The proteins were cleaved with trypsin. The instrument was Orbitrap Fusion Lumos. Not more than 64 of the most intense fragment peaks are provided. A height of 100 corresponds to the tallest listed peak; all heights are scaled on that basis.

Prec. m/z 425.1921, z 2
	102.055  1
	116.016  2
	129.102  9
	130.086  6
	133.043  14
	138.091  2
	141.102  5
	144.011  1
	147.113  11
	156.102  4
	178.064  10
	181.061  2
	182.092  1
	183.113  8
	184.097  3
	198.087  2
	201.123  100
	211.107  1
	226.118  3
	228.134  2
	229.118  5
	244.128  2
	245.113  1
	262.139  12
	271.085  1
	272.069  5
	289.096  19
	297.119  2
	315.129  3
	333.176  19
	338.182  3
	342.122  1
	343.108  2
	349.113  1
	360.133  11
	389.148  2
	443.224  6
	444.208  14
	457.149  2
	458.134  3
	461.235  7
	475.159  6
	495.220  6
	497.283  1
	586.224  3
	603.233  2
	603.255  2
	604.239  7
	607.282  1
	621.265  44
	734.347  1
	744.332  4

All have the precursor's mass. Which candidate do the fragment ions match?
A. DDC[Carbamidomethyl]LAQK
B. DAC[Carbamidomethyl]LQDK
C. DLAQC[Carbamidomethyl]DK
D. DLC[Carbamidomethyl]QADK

D
Ion types: b and y; matched: 2 for A, 3 for B, 5 for C and 8 for D.

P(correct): 0.99
Assigned peaks:
147.113 y1
262.139 y2
333.176 y3
461.235 y4
621.265 y5
734.347 y6
229.118 b2
389.148 b3
129.102 y1-H2O
130.086 y1-NH3
244.128 y2-H2O
245.113 y2-NH3
443.224 y4-H2O
444.208 y4-NH3
603.255 y5-H2O
604.239 y5-NH3
211.107 b2-H2O
201.123 a2
289.096 internal C[Carbamidomethyl]Q
315.129 internal QAD
360.133 internal C[Carbamidomethyl]QA
475.159 internal C[Carbamidomethyl]QAD
133.043 imm(C(cam))